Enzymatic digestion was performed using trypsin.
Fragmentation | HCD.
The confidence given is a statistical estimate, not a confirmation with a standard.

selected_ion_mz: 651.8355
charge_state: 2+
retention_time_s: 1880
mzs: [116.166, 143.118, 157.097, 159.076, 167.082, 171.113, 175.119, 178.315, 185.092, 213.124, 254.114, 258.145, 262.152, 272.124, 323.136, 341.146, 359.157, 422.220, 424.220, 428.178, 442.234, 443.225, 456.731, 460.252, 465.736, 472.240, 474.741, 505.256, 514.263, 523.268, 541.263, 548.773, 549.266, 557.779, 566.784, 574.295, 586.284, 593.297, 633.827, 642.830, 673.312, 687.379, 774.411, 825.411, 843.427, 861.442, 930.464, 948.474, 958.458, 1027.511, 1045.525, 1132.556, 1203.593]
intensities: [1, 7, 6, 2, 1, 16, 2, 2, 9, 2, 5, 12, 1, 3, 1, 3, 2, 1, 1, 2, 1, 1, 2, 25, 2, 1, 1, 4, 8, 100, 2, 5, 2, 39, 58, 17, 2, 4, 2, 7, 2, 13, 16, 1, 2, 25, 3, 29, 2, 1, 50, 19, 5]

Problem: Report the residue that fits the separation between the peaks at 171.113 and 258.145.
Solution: The gap amounts to 87.032; the matching residue is serine (S) at residue mass 87.032.

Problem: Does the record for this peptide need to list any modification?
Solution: Negative.

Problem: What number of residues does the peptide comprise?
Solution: Peptide length = 13 residues.

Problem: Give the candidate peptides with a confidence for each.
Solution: VASPSSSLNPTSR
Match confidence: 0.99

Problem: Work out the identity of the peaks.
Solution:
143.118	a2
157.097	int SP-CO
159.076	int AS
167.082	int SP-H2O
171.113	b2
175.119	y1
185.092	int SP
254.114	int SPS-H2O
258.145	b3
262.152	y2
272.124	int SPS
359.157	int SPSS
422.220	y8-H2O(2+)
424.220	b5-H2O
442.234	b5
443.225	y4-NH3
460.252	y4
465.736	y9-H2O(2+)
472.240	int PSSSL
474.741	y9(2+)
514.263	y10-H2O(2+)
523.268	y10(2+)
557.779	y11-H2O(2+)
566.784	y11(2+)
574.295	y5
586.284	int PSSSLN
593.297	y12-H2O(2+)
642.830	p-H2O(2+)
687.379	y6
774.411	y7
825.411	b9-H2O
843.427	b9
861.442	y8
930.464	y9-H2O
948.474	y9
1027.511	y10-H2O
1045.525	y10
1132.556	y11
1203.593	y12

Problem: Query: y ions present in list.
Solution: y1, y2, y4, y5, y6, y7, y8, y9, y10, y11 and y12.

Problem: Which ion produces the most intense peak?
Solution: Assignment for m/z 523.268: y10(2+), i.e. the last 10 residues (PSSSLNPTSR), charge 2+.